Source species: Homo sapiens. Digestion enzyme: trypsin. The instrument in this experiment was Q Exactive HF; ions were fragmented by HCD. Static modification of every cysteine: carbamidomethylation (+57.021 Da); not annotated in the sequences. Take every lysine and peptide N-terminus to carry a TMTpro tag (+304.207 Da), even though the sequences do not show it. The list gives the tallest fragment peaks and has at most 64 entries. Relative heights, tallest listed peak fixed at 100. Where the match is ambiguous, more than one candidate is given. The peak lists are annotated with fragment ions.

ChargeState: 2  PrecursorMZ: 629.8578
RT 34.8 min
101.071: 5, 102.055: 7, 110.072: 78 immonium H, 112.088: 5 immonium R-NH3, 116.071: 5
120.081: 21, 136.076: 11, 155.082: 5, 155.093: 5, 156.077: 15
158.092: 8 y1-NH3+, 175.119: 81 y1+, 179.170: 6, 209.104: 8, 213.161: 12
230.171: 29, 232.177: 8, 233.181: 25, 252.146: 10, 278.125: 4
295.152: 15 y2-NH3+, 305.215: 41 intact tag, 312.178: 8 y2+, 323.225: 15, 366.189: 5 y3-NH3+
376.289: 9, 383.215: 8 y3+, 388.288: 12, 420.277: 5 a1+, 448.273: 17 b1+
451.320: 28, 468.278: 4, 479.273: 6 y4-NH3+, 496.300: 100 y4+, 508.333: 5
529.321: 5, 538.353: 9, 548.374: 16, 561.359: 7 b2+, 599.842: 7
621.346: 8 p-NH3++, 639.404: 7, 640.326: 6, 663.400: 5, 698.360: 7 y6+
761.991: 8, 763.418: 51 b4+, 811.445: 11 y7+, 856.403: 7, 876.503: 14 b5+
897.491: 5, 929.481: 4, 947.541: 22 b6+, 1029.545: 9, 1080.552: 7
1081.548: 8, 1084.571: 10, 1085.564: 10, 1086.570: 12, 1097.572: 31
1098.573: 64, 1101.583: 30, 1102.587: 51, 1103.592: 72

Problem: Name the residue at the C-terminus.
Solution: Arginine, written R.

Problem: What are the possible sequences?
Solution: {"E(me)LSDIAHR": "fairly confident"}